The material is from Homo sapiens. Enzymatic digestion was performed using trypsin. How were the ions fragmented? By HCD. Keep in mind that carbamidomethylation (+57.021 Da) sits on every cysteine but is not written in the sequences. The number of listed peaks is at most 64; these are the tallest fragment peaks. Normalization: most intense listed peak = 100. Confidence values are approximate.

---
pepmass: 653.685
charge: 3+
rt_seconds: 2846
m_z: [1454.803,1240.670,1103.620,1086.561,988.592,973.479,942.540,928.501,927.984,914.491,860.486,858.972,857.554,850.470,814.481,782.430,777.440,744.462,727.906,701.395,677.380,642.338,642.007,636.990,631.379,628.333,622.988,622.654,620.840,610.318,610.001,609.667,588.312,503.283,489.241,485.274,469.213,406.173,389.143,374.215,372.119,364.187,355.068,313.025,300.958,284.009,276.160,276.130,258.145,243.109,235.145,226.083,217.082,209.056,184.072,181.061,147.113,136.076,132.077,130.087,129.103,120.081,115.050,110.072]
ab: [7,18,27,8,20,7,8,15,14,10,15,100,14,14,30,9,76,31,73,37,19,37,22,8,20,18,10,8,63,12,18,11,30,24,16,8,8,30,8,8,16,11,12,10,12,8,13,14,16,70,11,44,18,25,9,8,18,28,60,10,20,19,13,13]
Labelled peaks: [(147.113, "y(1)"), (503.283, "y(4)"), (631.379, "y(5)"), (744.462, "y(6)"), (857.554, "y(7)"), (988.592, "y(8)"), (1103.620, "y(9)"), (1240.670, "y(10)"), (620.840, "y(10)++"), (677.380, "y(11)++"), (1454.803, "y(12)"), (727.906, "y(12)++"), (777.440, "y(13)++"), (858.972, "y(14)++"), (243.109, "b(2)"), (406.173, "b(3)"), (129.103, "y(1)-H2O"), (130.087, "y(1)-NH3"), (258.145, "y(2)-H2O"), (485.274, "y(4)-H2O"), (914.491, "y(15)-NH3++"), (226.083, "b(2)-NH3"), (389.143, "b(3)-NH3"), (364.187, "internal-YVT"), (110.072, "imm(H)"), (136.076, "imm(Y)")]
Peptide call: NQYVTLHDMILKNIEK
How sure: very strong, 99%
Residues whose order the peaks leave open: N1-Q2, N13-E15